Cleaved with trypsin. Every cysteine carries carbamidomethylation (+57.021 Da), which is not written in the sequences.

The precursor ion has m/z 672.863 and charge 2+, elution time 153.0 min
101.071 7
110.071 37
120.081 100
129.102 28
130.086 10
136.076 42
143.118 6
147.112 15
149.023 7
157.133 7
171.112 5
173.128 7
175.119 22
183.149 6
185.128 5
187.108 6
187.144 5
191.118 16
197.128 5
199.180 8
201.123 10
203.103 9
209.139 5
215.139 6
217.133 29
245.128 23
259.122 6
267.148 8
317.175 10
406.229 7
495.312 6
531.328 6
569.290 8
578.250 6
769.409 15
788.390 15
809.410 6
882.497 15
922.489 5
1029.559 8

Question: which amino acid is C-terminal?
Lysine (K).

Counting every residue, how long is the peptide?
Length: 12 residues.

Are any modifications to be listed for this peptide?
No, none to report.

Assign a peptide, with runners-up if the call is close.
AFPFLSLYSATK
Conf.: 99%

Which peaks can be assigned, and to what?
120.081: F immonium | 136.076: Y immonium | 217.133: internal FP-CO | 129.102: y1-H2O | 245.128: internal FP | 191.118: a2 | 882.497: y8 | 147.112: y1 | 769.409: y7 | 130.086: y1-NH3 | 201.123: internal LS | 1029.559: y9 | 569.290: y5 | 406.229: y4 | 173.128: internal LS-CO

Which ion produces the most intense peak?
It is F immonium at m/z 120.081: the immonium ion of phenylalanine.

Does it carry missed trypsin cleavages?
Count: 0.

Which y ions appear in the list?
y1, y4, y5, y7, y8 and y9.